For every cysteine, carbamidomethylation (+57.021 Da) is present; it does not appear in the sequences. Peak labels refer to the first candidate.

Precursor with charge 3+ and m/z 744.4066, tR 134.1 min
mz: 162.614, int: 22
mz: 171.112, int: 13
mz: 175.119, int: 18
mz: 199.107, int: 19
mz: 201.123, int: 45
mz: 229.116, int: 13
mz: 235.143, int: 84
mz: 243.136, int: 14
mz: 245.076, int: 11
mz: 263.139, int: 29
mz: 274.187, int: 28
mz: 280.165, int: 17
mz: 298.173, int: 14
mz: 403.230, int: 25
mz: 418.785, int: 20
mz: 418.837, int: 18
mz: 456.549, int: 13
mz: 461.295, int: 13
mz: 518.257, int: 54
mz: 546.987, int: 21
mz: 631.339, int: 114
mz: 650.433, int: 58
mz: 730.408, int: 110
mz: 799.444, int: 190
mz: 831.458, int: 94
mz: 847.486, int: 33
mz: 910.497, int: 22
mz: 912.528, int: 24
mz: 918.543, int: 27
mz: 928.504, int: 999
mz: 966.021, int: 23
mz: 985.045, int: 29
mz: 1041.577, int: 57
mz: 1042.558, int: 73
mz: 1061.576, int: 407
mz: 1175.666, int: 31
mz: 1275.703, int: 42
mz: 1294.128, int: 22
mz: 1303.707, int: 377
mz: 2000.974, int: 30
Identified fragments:
175.119	y1 +R
274.187	y2 +V
403.230	y3 +E
518.257	y4 +D
631.339	y5 +I
730.408	y6 +V
831.458	y7 +T
928.504	y8 +P
985.045	y17^2+
263.139	b2 +YV
847.486	b7
1061.576	b9 +VD
1303.707	b11 +LE
910.497	y8-18
235.143	a2
1275.703	a11
171.112	int(PT-28)
199.107	int(PT)
201.123	int(TV)
229.116	int(DL)
243.136	int(LE)
245.076	int(DE)
280.165	int(PTV-18)
298.173	int(PTV)
Call: YVPRAIFVDLEPTVIDEVR [very high]
Modified residues: none; Calculated monoisotopic mass: 2230.1998 Da; Mass error: -0.8 ppm; Cleavages seen: 11 of 18; Measured neutral mass: 2230.198 Da; Residues whose order the peaks leave open: Y1-V2, P3-F7, V8-D9, L10-E11

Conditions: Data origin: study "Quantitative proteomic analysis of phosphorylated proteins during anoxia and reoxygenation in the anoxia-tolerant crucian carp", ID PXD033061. The sample derives from Carassius carassius. Sample conditions: material: brain; extract: phosphopeptides (TiO2 enrichment). The proteins underwent trypsin digestion. Source instrument: Q Exactive.